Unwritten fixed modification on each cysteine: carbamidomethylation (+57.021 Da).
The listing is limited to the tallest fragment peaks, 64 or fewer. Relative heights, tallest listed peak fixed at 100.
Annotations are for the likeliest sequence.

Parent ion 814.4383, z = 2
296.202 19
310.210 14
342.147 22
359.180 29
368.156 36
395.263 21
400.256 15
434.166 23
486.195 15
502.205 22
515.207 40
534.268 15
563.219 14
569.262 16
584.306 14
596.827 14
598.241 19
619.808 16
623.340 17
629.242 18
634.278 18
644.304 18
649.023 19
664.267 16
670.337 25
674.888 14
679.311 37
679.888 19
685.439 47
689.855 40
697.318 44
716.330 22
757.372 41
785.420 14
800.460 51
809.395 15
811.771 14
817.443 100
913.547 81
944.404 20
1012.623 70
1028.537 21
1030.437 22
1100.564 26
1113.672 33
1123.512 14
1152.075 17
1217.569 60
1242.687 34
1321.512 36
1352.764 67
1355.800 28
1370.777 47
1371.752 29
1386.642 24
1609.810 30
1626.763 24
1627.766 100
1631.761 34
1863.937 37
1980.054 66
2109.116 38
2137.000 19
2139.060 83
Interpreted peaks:
* 685.44 = y6
* 800.46 = y7 +D
* 913.55 = y8 +L
* 1012.62 = y9 +V
* 1113.67 = y10 +T
* 1242.69 = y11 +E
* 1370.78 = y12 +Q
* 515.21 = b4
* 1352.76 = y12-H2O
* 368.16 = b3-H2O
* 598.24 = b5-H2O
* 697.32 = b6-H2O
Ranked matches: {"EQQETVLDGNLIIR": 0.99}
Formula: C69H118N20O25 | Precursor mass error: +2.7 ppm | Bond coverage: 7 of 13 | Species: Homo sapiens | Specificity: one end was not made by the enzyme | Order not fixed by the main ion series: E1-Q2, G9-R14

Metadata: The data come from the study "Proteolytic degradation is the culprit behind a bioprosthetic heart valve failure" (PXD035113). Origin (species): Homo sapiens. The digestion used trypsin. Instrument for these spectra: maXis.